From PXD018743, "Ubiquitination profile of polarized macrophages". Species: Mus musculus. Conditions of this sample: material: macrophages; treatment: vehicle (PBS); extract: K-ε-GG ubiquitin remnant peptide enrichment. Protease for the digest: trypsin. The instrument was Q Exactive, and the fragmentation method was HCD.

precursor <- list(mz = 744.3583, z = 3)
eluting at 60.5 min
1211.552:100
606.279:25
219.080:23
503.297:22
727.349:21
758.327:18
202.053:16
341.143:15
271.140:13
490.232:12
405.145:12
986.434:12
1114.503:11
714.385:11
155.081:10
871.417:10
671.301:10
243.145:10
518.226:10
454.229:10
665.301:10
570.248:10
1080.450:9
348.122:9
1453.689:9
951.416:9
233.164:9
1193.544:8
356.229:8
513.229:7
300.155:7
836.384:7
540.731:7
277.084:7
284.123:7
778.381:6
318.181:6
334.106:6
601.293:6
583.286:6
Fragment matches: 155.081 (b(2)-CH4SO), 219.080 (b(2)), 277.084 (int(M[Oxidation]E)), 284.123 (b(3)-CH4SO), 300.155 (int(EGI)), 318.181 (int(GIF)), 334.106 (int(M[Oxidation]EG)), 341.143 (b(4)-CH4SO), 348.122 (b(3)), 356.229 (int(IK[GG])), 405.145 (b(4)), 454.229 (b(5)-CH4SO), 490.232 (a(5)), 503.297 (int(FIK[GG])), 513.229 (y(4)), 518.226 (b(5)), 570.248 (y(5)), 601.293 (b(6)-CH4SO), 606.279 (y(12)²⁺), 665.301 (b(6)), 671.301 (y(6)), 714.385 (b(7)-CH4SO), 727.349 (y(13)²⁺), 758.327 (y(7)), 778.381 (b(7)), 871.417 (y(8)), 986.434 (y(9)), 1114.503 (y(11)), 1193.544 (y(12)-H2O), 1211.552 (y(12)), 1453.689 (y(13))
First choice: AM[Oxidation]EGIFIK[GG]PGADLSTGHDEL
How sure: almost certain
Modified residues: oxidation on M2 and a diglycine remnant of ubiquitin on K8
Calculated monoisotopic mass: 2230.0576 Da
Backbone bonds with an ion: 14 of 19
Organism: Mus musculus
Precursor neutral mass: 2230.053 Da